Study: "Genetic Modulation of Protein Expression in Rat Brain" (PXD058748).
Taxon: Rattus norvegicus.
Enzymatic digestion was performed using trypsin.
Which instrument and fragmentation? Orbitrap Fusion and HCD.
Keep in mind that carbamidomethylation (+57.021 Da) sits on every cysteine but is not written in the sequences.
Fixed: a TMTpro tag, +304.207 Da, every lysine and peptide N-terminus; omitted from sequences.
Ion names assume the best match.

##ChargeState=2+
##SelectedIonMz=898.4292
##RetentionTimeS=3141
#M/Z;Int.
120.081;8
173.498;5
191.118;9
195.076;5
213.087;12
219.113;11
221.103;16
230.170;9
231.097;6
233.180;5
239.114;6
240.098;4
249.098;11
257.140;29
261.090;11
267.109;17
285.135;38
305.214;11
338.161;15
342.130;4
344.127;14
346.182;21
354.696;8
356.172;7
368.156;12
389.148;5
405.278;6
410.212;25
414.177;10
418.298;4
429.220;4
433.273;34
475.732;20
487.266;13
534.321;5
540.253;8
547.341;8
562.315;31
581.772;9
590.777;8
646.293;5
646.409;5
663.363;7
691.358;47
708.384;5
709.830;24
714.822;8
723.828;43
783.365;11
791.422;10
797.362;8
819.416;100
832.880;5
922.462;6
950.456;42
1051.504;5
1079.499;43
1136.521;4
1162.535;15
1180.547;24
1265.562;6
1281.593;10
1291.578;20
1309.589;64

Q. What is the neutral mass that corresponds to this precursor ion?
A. A neutral mass of 1794.844 Da follows from (m/z − 1.00728) × 2.

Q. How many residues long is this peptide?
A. It contains 12 residues.

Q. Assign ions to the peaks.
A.
| m/z | ion |
|---|---|
| 120.081 | immonium F |
| 191.118 | internal FA-28 |
| 213.087 | internal ET-18 |
| 219.113 | internal FA |
| 231.097 | internal ET |
| 239.114 | internal EH-28 |
| 249.098 | internal EH-18 |
| 257.140 | internal HF-28 |
| 261.090 | internal ME |
| 267.109 | internal EH |
| 285.135 | internal HF |
| 305.214 | cleaved tag |
| 356.172 | internal HFA |
| 368.156 | internal TEH |
| 389.148 | internal EQM |
| 405.278 | a1 |
| 414.177 | internal EHF |
| 433.273 | b1 |
| 487.266 | y4 |
| 534.321 | a2 |
| 562.315 | b2 |
| 663.363 | a3 |
| 691.358 | b3 |
| 714.822 | b9-18(2+) |
| 723.828 | b9(2+) |
| 791.422 | a4 |
| 797.362 | b10(2+) |
| 819.416 | b4 |
| 832.880 | b11(2+) |
| 922.462 | a5 |
| 950.456 | b5 |
| 1051.504 | a6 |
| 1079.499 | b6 |
| 1162.535 | b7-18 |
| 1180.547 | b7 |
| 1281.593 | a8 |
| 1291.578 | b8-18 |
| 1309.589 | b8 |

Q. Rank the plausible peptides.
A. QEEQMETEHFAL (99%)

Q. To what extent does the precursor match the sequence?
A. The error is +1.1 ppm, given a calculated m/z of 898.4282.

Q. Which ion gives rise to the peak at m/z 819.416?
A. Ion b4 is the peak at m/z 819.416: the first 4 residues (QEEQ), charge 1+.

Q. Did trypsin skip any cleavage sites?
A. There are none.

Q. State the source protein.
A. PC4 and SFRS1-interacting protein (Psip1, A0A0G2JTA2), residues 316 to 327.